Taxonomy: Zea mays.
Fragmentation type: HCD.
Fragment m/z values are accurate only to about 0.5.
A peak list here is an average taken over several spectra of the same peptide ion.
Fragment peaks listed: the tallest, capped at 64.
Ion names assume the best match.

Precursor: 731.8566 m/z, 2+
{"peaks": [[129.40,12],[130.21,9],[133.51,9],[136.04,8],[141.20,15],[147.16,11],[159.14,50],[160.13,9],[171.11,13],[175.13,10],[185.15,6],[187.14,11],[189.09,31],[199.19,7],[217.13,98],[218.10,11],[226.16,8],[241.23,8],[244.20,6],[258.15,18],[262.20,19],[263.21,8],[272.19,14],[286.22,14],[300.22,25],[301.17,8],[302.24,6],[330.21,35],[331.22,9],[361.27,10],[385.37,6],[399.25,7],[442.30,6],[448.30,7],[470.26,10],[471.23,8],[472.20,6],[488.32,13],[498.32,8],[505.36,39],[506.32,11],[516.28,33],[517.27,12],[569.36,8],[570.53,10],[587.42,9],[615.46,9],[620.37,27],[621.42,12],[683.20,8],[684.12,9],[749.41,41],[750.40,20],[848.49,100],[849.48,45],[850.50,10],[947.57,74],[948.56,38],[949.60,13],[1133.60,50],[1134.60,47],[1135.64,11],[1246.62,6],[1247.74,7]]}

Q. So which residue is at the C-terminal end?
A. K, lysine.

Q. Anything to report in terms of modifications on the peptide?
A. No, nothing to report.

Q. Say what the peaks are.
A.
y_1 +K	147.16
y_2 +D	262.20
y_3 +V	361.27
y_4 +S	448.30
y_5 +G	505.36
y_6 +D	620.37
y_7 +E	749.41
y_8 +V	848.49
y_9 +V	947.57
y_10 +W	1133.60
y_11 +I	1246.62
b_2 +SE	217.13
b_3 +I	330.21
b_4 +W	516.28
b_5 +V	615.46
y_2-H2O	244.20
b_2-H2O	199.19
b_4-H2O	498.32
a_2	189.09
a_5	587.42
a_4 or y_5-NH3	488.32
W immonium	159.14
y_5 M+1	506.32
b_4 M+1	517.27
y_6 M+1	621.42
y_7 M+1	750.40
y_8 M+1	849.48
y_9 M+1	948.56

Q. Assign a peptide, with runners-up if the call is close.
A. SEIWVVEDGSVDK
Reliability: high

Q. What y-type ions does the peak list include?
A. y1, y2, y3, y4, y5, y6, y7, y8, y9, y10 and y11.

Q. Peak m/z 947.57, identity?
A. The ion observed at m/z 947.57 is y_9. It represents the last 9 residues (VVEDGSVDK), charge 1+.

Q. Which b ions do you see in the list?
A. b2, b3, b4 and b5.